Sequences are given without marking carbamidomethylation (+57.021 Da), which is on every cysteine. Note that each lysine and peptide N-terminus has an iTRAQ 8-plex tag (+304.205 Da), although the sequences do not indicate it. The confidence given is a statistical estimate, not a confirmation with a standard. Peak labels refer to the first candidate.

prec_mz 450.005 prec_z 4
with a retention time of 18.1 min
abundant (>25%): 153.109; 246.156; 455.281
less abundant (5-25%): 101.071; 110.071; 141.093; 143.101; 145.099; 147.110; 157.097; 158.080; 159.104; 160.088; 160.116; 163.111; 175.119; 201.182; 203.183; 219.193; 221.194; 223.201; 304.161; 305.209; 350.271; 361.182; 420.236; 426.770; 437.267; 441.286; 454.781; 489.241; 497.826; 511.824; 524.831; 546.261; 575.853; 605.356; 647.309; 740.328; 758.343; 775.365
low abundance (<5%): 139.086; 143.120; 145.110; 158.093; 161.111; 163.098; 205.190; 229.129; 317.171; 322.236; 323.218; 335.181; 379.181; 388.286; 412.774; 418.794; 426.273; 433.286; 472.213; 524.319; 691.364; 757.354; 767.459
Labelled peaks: 175.12 = y1 +R | 246.16 = y2 +A | 361.18 = y3 +D | 489.24 = y4 +Q | 546.26 = y5 +G | 647.31 = y6 +T | 775.37 = y7 +Q | 420.24 = b1 +D | 426.77 = b2++ +K | 455.28 = b3++ +G | 511.82 = b4++ +I | 575.85 = b5++ +Q | 158.09 = y1-NH3 | 229.13 = y2-NH3 | 472.21 = y4-NH3 | 757.35 = y7-H2O | 758.34 = y7-NH3 | 379.18 = y7-H2O++ | 101.07 = imm Q | 305.21 = cleaved tag
Ranked matches:
* DKGIQTGQDAR 99%
PTMs: only the fixed ones; Chemical formula: C61[13C]14H129N23[15N]2O25; Calculated mass: 1796.0002 Da; Intensity explained: 50%; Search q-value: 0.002

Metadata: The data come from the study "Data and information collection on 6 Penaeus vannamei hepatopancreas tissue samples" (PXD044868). Sampled organism(s): Penaeus vannamei. The sample: material: hepatopancreas; treatment: white spot syndrome virus infection; time: 12 h post infection. Protease for the digest: trypsin. The mass spectrometer was Q Exactive HF.